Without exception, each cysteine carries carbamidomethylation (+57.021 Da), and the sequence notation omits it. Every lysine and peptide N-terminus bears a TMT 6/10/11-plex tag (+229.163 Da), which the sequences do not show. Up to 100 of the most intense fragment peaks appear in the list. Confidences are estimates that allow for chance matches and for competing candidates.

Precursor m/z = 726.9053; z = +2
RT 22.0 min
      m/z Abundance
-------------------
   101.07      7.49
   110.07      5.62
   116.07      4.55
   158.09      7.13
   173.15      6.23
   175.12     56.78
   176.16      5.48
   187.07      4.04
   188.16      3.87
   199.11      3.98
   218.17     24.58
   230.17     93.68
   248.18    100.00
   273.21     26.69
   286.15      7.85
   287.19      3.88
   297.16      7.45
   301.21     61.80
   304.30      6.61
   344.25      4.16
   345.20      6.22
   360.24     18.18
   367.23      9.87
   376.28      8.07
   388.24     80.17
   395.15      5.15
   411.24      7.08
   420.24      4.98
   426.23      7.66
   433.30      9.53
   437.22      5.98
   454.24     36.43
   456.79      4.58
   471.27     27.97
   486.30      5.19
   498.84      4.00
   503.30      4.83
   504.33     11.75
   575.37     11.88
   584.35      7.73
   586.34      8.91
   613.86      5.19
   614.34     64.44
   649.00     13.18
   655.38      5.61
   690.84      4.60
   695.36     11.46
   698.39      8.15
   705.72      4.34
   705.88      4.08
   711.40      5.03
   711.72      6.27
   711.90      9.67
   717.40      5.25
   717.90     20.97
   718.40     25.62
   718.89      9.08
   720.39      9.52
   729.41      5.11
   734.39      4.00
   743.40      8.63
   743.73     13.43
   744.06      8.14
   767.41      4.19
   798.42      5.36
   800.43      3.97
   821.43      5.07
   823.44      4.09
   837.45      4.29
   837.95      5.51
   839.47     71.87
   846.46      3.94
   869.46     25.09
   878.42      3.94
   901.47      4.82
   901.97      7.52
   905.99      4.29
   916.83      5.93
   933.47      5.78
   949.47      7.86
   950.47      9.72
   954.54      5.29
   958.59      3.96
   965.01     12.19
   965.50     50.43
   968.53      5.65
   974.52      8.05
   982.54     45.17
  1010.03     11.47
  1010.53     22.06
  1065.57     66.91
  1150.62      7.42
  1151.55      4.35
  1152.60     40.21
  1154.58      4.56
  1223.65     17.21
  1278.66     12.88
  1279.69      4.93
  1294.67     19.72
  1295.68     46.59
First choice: ASPEPSALPAQR (99%)
PTMs: only the fixed ones | Theoretical neutral mass: 1451.7935 Da | Bond coverage: 10 of 11 | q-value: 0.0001 | Protein: Membrane-associated phosphatidylinositol transfer protein 1 (Pitpnm1, Q5U2N3) | Protein positions: 620-631 | Taxon: Rattus norvegicus | Order not shown by the fragments: P9-A10
Labelled peaks:
whole tag: 230.17
b2: 388.24
y8: 839.47
y10: 1065.57
b4: 614.34
b1: 301.21
y1: 175.12
b8: 982.54
y11: 1152.60
y4-NH3: 454.24
y4: 471.27
a1: 273.21
precursor-NH3(2+): 718.40
b7: 869.46
precursor-H2O(2+): 717.90
a2: 360.24
a4: 586.34
y2-NH3: 286.15
y5: 584.35
imm. Q: 101.07
internal-PAQ: 297.16
b10: 1150.62
y1-NH3: 158.09
y8-H2O(2+): 411.24
y9: 968.53
y6: 655.38
b6: 798.42
a8: 954.54
b5: 711.40
y8(2+): 420.24

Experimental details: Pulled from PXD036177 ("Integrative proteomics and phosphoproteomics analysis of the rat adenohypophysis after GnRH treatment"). The sample was prepared from Rattus norvegicus. Recorded for this sample: material: adenohypophysis; multiplexed conditions: negative control and GnRH (gonadorelin) treated. Digestion of the proteins employed trypsin. MS instrument: Q Exactive HF | fragmentation: HCD.